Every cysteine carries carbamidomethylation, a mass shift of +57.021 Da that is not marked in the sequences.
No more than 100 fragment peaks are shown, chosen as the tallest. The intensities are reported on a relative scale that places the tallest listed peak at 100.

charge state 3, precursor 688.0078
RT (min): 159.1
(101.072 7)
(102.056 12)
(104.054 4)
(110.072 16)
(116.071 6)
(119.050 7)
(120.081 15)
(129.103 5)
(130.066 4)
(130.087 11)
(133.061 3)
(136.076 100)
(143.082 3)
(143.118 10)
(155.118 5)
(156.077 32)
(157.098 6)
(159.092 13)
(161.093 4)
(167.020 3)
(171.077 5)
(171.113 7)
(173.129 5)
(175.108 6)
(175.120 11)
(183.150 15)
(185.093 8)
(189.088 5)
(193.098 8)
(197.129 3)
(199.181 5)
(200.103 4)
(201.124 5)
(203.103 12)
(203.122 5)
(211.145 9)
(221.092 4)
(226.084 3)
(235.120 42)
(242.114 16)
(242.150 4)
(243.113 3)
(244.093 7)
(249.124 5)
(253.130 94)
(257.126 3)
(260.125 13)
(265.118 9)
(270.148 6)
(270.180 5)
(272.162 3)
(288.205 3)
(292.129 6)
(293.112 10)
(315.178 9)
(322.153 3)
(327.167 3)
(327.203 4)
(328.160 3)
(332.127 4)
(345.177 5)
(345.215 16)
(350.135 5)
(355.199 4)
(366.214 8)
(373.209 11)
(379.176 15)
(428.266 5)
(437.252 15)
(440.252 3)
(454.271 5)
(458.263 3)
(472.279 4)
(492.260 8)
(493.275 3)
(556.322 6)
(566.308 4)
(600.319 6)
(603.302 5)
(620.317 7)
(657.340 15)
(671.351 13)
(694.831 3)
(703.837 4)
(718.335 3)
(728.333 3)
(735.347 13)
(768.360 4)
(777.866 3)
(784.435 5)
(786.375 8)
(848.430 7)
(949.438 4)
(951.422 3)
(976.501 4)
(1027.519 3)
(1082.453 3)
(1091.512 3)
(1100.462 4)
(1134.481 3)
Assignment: STVGLAQQWDQLDQLGM[+15.9949]R
Confidence in the match: fairly high, 90%
Precursor error: +3.2 ppm
Share of listed intensity explained: 20%
Protein match: Spectrin alpha chain, non-erythrocytic 1 (SPTAN1, Q13813)
Neutral mass: 2061.002 Da
Stretches of unproven order: S1-T2, V3-G4, A6-W9
Ion assignments:
* 175.120 = y1
* 322.153 = y2
* 379.176 = y3
* 492.260 = y4
* 620.317 = y5
* 735.347 = y6
* 848.430 = y7
* 976.501 = y8
* 1091.512 = y9
* 189.088 = b2
* 345.177 = b4
* 458.263 = b5
* 315.178 = y3-CH4SO
* 428.266 = y4-CH4SO
* 556.322 = y5-CH4SO
* 603.302 = y5-NH3
* 671.351 = y6-CH4SO
* 784.435 = y7-CH4SO
* 1027.519 = y9-CH4SO
* 171.077 = b2-H2O
* 270.148 = b3-H2O
* 327.167 = b4-H2O
* 440.252 = b5-H2O
* 161.093 = a2
* 101.072 = Imm-Q
* 104.054 = Imm-M
* 159.092 = Imm-W

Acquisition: Organism of origin: Homo sapiens. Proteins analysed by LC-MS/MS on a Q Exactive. Sample conditions: method: Q Exactive, LC-MS/MS. The spectra were recorded with HCD fragmentation.